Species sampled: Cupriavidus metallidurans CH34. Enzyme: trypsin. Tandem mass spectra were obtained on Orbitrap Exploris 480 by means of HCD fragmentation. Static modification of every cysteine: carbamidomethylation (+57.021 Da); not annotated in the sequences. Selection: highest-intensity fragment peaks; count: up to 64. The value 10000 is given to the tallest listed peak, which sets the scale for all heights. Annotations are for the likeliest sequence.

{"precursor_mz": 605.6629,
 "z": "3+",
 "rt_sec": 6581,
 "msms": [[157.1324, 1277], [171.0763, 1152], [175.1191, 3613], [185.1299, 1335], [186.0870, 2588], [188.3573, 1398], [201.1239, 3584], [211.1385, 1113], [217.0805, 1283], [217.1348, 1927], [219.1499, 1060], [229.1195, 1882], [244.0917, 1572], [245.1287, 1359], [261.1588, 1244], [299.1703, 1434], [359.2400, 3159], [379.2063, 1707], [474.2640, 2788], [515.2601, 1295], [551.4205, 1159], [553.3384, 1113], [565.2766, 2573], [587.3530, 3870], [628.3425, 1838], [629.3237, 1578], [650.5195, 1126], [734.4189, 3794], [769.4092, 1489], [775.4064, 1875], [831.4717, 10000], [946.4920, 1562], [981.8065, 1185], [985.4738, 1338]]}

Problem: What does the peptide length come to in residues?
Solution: Number of residues: 16.

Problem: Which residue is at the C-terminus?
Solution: It is arginine (R).

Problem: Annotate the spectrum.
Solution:
mz,ion
175.1191,y1 +R
359.2400,y3 +AL
474.2640,y4 +N(+0.98)
587.3530,y5 +L
734.4189,y6 +F
831.4717,y7 +P
946.4920,y8 +D
515.2601,b5
628.3425,b6 +L
229.1195,y4-NH3 2+
157.1324,AL-CO internal
185.1299,AL internal
186.0870,GQ internal
217.1348,PF-CO internal
244.0917,QD internal
245.1287,PF internal
261.1588,FL internal
299.1703,GQL internal

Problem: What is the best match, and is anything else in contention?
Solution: SNKGQLLQDPFLN(+0.98)ALR, 0.99

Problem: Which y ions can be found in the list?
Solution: y1, y3, y4, y5, y6, y7 and y8.

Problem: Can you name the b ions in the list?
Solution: b5 and b6.

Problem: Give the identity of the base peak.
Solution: That peak, m/z 831.4717, is y7: the last 7 residues (PFLNALR), charge 1+.

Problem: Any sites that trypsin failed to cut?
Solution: No cut occurred after K3, so the count is 1.